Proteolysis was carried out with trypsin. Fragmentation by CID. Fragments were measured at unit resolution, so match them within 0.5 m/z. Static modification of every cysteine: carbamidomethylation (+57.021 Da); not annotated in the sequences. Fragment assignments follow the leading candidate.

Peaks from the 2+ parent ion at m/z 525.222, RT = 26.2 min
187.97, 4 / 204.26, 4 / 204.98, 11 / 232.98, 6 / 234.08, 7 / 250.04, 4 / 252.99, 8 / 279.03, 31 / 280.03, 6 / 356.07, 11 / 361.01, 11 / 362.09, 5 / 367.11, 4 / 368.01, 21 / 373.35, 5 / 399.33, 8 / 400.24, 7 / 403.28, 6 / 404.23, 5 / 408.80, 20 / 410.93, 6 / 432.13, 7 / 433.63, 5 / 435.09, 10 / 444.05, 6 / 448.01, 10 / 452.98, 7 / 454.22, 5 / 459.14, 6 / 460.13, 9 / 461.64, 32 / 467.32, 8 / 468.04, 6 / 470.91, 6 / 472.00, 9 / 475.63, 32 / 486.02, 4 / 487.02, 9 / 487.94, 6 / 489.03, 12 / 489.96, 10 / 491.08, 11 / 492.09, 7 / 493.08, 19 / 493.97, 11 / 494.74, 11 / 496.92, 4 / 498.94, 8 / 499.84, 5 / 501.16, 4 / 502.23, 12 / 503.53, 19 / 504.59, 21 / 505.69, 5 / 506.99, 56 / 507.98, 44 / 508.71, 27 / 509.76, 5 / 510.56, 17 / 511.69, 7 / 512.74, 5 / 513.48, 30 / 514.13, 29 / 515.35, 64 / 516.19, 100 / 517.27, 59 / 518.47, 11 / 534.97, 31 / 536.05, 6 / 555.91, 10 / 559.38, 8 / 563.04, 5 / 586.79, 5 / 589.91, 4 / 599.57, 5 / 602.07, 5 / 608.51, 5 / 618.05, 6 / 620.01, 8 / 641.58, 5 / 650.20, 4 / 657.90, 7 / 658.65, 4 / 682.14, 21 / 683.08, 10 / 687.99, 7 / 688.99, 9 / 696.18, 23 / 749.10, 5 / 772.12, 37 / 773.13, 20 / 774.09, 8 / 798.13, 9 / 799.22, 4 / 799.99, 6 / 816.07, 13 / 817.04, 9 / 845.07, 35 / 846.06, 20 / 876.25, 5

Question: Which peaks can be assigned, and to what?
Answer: 361.01: y3 +ADR, 448.01: y4 +S, 534.97: y5 +S, 682.14: y6 +F, 845.07: y7 +Y, 204.98: b2 +GM(+15.99), 368.01: b3 +Y, 602.07: b5 +FS, 688.99: b6 +S, 516.19: parent-H2O(2+), 536.05: y5 13C, 683.08: y6 13C, 846.06: y7 13C

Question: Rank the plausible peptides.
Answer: GM(+15.99)YFSSADR (99%)

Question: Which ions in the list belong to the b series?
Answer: b2, b3, b5 and b6.